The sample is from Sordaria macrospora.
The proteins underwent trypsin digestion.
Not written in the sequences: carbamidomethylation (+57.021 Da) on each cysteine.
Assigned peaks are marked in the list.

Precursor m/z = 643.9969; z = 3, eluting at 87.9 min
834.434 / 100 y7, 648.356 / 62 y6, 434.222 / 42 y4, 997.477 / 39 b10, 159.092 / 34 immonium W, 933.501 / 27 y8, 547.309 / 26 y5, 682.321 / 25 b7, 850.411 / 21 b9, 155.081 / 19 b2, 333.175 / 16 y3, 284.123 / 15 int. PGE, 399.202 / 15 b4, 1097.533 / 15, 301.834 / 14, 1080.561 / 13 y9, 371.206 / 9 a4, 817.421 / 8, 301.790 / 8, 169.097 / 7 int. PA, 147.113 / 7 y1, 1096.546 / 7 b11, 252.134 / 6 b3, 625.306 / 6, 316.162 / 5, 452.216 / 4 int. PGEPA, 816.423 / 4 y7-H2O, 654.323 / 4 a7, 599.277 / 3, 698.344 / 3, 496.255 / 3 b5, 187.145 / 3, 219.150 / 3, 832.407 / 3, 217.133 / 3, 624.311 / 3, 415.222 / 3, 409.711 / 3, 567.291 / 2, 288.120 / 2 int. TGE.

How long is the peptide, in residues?
18 residues.

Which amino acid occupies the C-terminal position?
Residue: lysine (K).

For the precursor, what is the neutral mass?
Using (m/z − 1.00728) × 3, the mass is 1928.969 Da.

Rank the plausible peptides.
GPPFPGEPAFVWTITGEK (99%)

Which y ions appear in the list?
y1, y3, y4, y5, y6, y7, y8 and y9.